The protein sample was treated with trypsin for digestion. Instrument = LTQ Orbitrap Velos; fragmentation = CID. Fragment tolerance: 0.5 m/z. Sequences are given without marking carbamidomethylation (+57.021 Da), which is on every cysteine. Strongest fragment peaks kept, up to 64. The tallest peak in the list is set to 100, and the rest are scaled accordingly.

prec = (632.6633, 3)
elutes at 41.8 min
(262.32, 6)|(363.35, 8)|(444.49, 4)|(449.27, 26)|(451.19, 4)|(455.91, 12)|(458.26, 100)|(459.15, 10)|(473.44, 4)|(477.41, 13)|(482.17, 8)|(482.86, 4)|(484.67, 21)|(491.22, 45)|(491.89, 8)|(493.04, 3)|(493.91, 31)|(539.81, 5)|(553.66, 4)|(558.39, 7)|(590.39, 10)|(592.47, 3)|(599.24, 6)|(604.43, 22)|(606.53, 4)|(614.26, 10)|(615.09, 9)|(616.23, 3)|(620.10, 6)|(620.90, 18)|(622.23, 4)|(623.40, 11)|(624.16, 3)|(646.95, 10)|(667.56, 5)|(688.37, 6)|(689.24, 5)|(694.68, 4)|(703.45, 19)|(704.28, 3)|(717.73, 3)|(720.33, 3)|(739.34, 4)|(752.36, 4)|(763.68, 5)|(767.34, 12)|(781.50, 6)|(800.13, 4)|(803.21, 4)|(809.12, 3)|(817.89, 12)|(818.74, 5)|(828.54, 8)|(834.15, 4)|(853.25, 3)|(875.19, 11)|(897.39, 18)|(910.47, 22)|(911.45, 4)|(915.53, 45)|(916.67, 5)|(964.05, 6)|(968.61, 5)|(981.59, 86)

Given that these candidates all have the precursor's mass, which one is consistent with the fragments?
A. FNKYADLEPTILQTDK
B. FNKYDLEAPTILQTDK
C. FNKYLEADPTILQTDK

Choice B (FNKYDLEAPTILQTDK).

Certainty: 99%
Fragment matches:
363.35 y3
449.27 y8-H2O++
455.91 b7++
458.26 y8++
491.22 y4
493.91 y9++
558.39 y10++
590.39 b10++
604.43 y5
646.95 b11++
703.45 b12++
767.34 b13++
781.50 b6
817.89 y14++ or b14++
875.19 y15++
910.47 b7
911.45 b7 isotope
915.53 y8
916.67 y8 isotope
981.59 b8